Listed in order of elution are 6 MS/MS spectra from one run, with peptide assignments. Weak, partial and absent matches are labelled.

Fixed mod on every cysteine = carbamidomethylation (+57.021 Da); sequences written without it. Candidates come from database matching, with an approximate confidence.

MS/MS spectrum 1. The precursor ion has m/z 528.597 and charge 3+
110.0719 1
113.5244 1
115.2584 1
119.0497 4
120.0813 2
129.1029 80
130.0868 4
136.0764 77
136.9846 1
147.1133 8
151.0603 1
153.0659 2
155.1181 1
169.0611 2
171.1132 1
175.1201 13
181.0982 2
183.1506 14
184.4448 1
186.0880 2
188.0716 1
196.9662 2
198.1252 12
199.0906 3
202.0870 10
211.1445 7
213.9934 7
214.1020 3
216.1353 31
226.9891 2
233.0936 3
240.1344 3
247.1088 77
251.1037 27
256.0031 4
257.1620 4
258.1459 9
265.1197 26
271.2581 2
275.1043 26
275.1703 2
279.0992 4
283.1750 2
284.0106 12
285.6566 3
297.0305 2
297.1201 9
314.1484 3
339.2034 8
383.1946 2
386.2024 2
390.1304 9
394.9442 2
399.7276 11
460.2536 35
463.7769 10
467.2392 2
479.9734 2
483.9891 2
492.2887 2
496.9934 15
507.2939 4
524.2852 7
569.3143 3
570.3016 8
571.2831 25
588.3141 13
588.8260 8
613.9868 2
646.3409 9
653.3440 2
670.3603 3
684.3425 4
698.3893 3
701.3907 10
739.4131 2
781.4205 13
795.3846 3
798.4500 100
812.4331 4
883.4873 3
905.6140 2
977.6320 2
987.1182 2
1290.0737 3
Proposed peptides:
1) EYDYSKPIQGQQK, probability 0.99
Chemical formula: C70H106N18O24 | Measured neutral mass: 1582.769 Da
Annotated peaks: 129.1029 = y1-18, 130.0868 = y1-17, 136.0764 = immonium Y, 147.1133 = y1, 183.1506 = internal PI-28, 186.0880 = internal QG, 198.1252 = internal SK-18, 211.1445 = internal PI, 216.1353 = internal SK, 233.0936 = internal YS-18, 251.1037 = internal YS, 257.1620 = y2-18, 258.1459 = y2-17, 265.1197 = a2, 275.1043 = b2-18, 275.1703 = y2, 279.0992 = internal YD, 314.1484 = internal QGQ, 339.2034 = internal PIQ, 386.2024 = y3-17, 390.1304 = b3-18, 399.7276 = y7^2, 460.2536 = y4, 463.7769 = y8^2, 507.2939 = y9^2, 524.2852 = internal PIQGQ, 571.2831 = y5-17, 588.3141 = y5, 588.8260 = y10^2, 646.3409 = y11^2, 701.3907 = y6, 781.4205 = y7-17, 798.4500 = y7

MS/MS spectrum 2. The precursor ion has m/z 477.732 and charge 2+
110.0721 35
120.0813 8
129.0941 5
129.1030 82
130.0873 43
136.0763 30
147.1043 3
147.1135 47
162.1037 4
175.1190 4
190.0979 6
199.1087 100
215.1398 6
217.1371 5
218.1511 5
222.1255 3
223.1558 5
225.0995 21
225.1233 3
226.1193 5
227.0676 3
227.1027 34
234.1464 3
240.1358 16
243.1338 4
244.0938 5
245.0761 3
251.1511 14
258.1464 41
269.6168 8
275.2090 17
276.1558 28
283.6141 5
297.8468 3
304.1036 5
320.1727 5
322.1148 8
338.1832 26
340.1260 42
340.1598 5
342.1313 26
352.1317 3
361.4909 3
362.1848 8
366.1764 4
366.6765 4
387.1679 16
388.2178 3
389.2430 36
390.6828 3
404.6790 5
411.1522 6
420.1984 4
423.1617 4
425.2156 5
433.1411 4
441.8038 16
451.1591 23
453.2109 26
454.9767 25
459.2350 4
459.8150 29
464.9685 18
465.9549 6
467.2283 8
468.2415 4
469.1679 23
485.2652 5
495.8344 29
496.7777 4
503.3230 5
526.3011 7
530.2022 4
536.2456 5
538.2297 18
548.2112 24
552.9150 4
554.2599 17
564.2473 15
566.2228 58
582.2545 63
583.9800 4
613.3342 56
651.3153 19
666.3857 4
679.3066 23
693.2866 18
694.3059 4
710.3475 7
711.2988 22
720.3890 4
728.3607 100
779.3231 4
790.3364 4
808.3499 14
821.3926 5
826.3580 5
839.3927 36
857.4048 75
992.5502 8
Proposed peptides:
1) PEDSHLEK, probability 0.99
Chemical formula: C40H63N11O16 | Measured neutral mass: 953.449 Da
Annotated peaks: 110.0721 = immonium H, 129.1030 = y1-18, 130.0873 = y1-17, 147.1135 = y1, 199.1087 = a2, 215.1398 = internal LE-28, 223.1558 = internal HL-28, 225.0995 = internal SH, 225.1233 = internal LE-18, 227.0676 = internal ED-18, 227.1027 = b2, 243.1338 = internal LE, 245.0761 = internal ED, 251.1511 = internal HL, 258.1464 = y2-18, 276.1558 = y2, 283.6141 = b5^2, 320.1727 = internal SHL-18, 322.1148 = internal DSH-18, 338.1832 = internal SHL, 340.1260 = internal DSH, 340.1598 = b6^2, 342.1313 = b3, 389.2430 = y3, 404.6790 = b7^2, 411.1522 = b4-18, 420.1984 = y7-18^2, 453.2109 = internal DSHL, 467.2283 = internal SHLE, 469.1679 = internal EDSH, 526.3011 = y4, 538.2297 = a5, 548.2112 = b5-18, 566.2228 = b5, 613.3342 = y5, 651.3153 = a6, 679.3066 = b6, 710.3475 = y6-18, 728.3607 = y6, 790.3364 = b7-18, 808.3499 = b7, 839.3927 = y7-18, 857.4048 = y7

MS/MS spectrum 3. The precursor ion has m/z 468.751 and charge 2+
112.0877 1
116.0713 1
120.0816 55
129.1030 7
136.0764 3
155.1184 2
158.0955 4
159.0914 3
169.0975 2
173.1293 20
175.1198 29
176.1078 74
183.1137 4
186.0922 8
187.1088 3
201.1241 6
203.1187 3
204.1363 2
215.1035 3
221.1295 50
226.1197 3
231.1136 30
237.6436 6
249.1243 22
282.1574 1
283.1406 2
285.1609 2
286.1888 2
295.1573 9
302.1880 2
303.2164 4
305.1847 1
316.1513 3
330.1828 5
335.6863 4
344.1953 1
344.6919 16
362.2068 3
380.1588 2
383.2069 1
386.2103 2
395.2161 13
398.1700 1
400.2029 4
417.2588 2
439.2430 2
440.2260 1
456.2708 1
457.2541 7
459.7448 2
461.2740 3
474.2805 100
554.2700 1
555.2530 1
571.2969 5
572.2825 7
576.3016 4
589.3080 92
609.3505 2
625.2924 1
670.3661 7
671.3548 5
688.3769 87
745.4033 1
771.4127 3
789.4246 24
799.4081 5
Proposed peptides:
1) FTVDGNKR, probability 0.99
Chemical formula: C40H65N13O13 | Measured neutral mass: 935.487 Da
Annotated peaks: 112.0877 = immonium R-17, 120.0816 = immonium F, 158.0955 = y1-17, 173.1293 = internal TV-28, 175.1198 = y1, 183.1137 = internal TV-18, 187.1088 = internal VD-28, 201.1241 = internal TV, 215.1035 = internal VD, 221.1295 = a2, 231.1136 = b2-18, 237.6436 = y4^2, 249.1243 = b2, 286.1888 = y2-17, 295.1573 = y5^2, 303.2164 = y2, 316.1513 = internal TVD, 330.1828 = b3-18, 335.6863 = y6-18^2, 344.6919 = y6^2, 386.2103 = y7-18^2, 395.2161 = y7^2, 417.2588 = y3, 456.2708 = y4-18, 457.2541 = y4-17, 459.7448 = prec-18^2, 474.2805 = y4, 571.2969 = y5-18, 572.2825 = y5-17, 589.3080 = y5, 670.3661 = y6-18, 671.3548 = y6-17, 688.3769 = y6, 771.4127 = y7-18, 789.4246 = y7

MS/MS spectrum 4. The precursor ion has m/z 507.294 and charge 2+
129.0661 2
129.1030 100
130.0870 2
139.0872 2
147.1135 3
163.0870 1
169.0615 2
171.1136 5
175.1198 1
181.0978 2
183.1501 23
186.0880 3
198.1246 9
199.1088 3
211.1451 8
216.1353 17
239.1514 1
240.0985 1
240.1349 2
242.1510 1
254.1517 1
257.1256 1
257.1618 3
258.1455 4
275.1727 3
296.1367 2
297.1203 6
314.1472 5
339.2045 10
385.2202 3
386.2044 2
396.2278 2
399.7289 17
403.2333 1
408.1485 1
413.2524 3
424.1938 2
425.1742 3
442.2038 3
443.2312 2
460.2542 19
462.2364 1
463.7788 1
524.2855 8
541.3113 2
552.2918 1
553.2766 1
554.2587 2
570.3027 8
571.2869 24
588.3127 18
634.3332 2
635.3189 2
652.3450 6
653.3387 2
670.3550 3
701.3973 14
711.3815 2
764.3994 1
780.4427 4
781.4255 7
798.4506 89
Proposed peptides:
1) SKPIQGQQK, probability 0.99
Chemical formula: C43H76N14O14 | Measured neutral mass: 1012.573 Da
Annotated peaks: 129.1030 = y1-18, 130.0870 = y1-17, 147.1135 = y1, 183.1501 = internal PI-28, 186.0880 = internal QG, 198.1246 = b2-18, 199.1088 = b2-17, 211.1451 = internal PI, 216.1353 = b2, 242.1510 = internal IQ, 257.1256 = internal QQ, 257.1618 = y2-18, 258.1455 = y2-17, 275.1727 = y2, 314.1472 = internal QGQ, 339.2045 = internal PIQ, 385.2202 = y3-18, 386.2044 = y3-17, 396.2278 = internal PIQG, 399.7289 = y7^2, 403.2333 = y3, 442.2038 = internal QGQQ, 443.2312 = y4-17, 460.2542 = y4, 463.7788 = y8^2, 524.2855 = internal PIQGQ, 571.2869 = y5-17, 588.3127 = y5, 652.3450 = internal PIQGQQ, 701.3973 = y6, 781.4255 = y7-17, 798.4506 = y7

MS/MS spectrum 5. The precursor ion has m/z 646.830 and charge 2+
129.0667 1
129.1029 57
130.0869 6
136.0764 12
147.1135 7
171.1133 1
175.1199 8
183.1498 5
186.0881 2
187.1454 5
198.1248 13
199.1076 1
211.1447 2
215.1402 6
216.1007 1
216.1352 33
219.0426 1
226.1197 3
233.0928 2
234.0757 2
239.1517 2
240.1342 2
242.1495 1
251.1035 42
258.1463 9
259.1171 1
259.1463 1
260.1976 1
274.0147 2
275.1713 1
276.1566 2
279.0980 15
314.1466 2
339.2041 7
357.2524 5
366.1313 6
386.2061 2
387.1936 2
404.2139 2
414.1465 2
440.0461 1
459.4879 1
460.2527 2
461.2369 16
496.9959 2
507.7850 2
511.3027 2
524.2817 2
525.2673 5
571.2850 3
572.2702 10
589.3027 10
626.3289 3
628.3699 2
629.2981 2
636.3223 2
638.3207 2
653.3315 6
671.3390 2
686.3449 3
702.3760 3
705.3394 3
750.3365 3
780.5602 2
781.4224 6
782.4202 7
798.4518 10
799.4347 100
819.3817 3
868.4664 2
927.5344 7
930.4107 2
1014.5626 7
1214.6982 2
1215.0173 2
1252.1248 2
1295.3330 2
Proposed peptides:
1) DYSKPIQGQQ[+0.9840]K, probability 0.80
2) DYSKPIQGQ[+0.9840]QK, probability 0.20
Localization is not certain.
Measured neutral mass: 1291.645 Da
Annotated peaks (best match): 129.1029 = y1-18, 130.0869 = y1-17, 136.0764 = immonium Y, 147.1135 = y1, 183.1498 = internal PI-28, 186.0881 = internal QG, 198.1248 = internal SK-18, 211.1447 = internal PI, 216.1352 = internal SK, 242.1495 = internal IQ, 251.1035 = a2, 258.1463 = y2-18, 276.1566 = y2, 279.0980 = b2, 314.1466 = internal QGQ, 339.2041 = internal PIQ, 366.1313 = b3, 386.2061 = y3-18, 387.1936 = y3-17, 404.2139 = y3, 461.2369 = y4, 507.7850 = y9^2, 524.2817 = internal PIQGQ, 572.2702 = y5-17, 589.3027 = y5, 638.3207 = prec-17^2, 653.3315 = internal PIQGQQ[+0.9840], 702.3760 = y6, 799.4347 = y7, 927.5344 = y8, 1014.5626 = y9

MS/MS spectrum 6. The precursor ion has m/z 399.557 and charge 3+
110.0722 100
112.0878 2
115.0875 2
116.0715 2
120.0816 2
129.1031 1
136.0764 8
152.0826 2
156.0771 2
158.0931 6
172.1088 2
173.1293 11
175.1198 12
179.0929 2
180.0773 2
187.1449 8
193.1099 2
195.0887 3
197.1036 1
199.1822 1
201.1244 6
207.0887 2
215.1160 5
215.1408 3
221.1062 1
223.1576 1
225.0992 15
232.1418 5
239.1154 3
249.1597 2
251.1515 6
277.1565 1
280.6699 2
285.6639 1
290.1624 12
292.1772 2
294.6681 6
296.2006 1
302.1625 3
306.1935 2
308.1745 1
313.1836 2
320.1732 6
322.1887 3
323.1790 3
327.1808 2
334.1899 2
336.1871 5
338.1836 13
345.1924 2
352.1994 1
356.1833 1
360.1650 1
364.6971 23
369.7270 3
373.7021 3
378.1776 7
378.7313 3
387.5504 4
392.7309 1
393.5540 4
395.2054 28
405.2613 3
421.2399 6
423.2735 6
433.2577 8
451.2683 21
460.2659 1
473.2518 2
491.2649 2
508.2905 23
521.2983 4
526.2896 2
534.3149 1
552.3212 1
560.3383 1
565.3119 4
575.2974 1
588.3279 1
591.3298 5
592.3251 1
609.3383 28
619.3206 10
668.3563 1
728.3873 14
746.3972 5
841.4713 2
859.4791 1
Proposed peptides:
1) HSLLHTLYGR, probability 0.99
Chemical formula: C54H85N17O14 | Measured neutral mass: 1195.649 Da
Annotated peaks: 110.0722 = immonium H, 112.0878 = immonium R-17, 136.0764 = immonium Y, 158.0931 = y1-17, 173.1293 = internal SL-28, 175.1198 = y1, 187.1449 = internal TL-28, 197.1036 = a2, 201.1244 = internal SL, 207.0887 = b2-18, 215.1160 = y2-17, 215.1408 = internal TL, 221.1062 = internal HT-18, 223.1576 = internal LH-28, 225.0992 = b2, 232.1418 = y2, 239.1154 = internal HT, 249.1597 = internal LY-28, 251.1515 = internal LH, 277.1565 = internal LY, 285.6639 = b5-18^2, 294.6681 = b5^2, 320.1732 = b3-18, 334.1899 = internal LHT-18, 336.1871 = b6-18^2, 338.1836 = b3, 345.1924 = b6^2, 352.1994 = internal LHT, 364.6971 = y6-18^2, 373.7021 = y6^2, 378.1776 = y3-17, 392.7309 = b7-18^2, 393.5540 = prec-18^3, 395.2054 = y3, 421.2399 = y7-18^2, 423.2735 = a4, 433.2577 = b4-18, 451.2683 = b4, 491.2649 = y4-17, 508.2905 = y4, 521.2983 = y9-18^2, 588.3279 = b5, 591.3298 = y5-18, 609.3383 = y5, 728.3873 = y6-18, 746.3972 = y6, 841.4713 = y7-18, 859.4791 = y7

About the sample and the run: The sample material stems from Homo sapiens. MS/MS fragmentation: HCD.